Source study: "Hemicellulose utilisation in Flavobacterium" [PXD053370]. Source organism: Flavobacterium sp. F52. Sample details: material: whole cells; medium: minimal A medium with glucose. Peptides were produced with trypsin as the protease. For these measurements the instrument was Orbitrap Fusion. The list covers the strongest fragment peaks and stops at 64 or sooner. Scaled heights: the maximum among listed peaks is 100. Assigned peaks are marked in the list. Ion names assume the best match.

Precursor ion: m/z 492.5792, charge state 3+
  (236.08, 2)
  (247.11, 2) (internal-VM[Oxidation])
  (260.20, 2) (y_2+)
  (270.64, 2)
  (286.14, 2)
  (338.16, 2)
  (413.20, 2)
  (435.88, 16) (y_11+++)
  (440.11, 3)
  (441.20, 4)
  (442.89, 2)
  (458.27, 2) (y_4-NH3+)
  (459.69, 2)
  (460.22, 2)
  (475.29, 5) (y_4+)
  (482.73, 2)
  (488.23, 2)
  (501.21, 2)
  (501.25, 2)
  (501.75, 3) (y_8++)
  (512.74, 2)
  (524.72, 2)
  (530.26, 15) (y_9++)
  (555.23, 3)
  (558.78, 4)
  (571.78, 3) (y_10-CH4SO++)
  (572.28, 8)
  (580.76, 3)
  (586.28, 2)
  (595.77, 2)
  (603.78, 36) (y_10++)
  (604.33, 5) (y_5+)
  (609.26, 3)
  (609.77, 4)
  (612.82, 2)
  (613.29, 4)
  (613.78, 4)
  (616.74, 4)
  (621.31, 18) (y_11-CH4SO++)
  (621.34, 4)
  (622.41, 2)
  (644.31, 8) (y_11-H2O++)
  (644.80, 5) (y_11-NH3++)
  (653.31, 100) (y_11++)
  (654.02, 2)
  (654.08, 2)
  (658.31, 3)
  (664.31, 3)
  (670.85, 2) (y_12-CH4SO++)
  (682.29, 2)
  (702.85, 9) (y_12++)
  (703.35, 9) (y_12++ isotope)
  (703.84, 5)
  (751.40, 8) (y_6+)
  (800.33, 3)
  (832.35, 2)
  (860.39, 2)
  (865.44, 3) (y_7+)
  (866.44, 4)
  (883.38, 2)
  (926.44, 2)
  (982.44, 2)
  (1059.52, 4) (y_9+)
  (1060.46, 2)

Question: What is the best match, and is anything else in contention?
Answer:
* AVVM[Oxidation]GHNFESQLK | 0.99